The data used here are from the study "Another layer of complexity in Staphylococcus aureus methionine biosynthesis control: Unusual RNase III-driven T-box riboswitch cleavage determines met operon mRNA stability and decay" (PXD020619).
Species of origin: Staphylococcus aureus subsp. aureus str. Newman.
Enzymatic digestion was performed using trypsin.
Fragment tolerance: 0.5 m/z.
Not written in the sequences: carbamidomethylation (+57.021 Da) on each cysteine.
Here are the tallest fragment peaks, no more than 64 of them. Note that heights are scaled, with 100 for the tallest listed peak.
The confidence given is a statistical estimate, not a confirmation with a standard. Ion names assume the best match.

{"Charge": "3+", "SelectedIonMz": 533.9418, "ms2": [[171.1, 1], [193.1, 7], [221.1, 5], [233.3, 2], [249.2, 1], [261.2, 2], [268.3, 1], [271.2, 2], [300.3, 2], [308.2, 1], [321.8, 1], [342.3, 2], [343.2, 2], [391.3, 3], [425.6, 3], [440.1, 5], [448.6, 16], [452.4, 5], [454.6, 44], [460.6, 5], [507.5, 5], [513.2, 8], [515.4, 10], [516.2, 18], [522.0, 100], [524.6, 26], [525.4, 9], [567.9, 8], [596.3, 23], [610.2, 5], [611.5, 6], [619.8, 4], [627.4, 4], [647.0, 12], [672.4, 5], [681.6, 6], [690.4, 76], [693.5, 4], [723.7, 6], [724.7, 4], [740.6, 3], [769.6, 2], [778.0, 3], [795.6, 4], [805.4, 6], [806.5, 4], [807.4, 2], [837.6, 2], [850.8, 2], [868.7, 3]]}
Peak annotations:
y5	627.4
y6 +I	740.6
y10++	567.9
y11++ +G	596.3
y12++ +T	647.0
y13++ +S	690.4
y14+++ +Y	515.4
b2 +GY	221.1
b7	610.2
a2	193.1
Match: GYSTGGSLHIITNNR(+10), probability 99%
Elemental formula: C61[13C]6H108N18[15N]4O23; Calculated mass: 1598.8040 Da; Precursor mass error: -0.3 ppm; Matched intensity: 32%; Bond coverage: 8 of 14; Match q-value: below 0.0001; Species: Staphylococcus aureus; Neutral mass: 1598.804 Da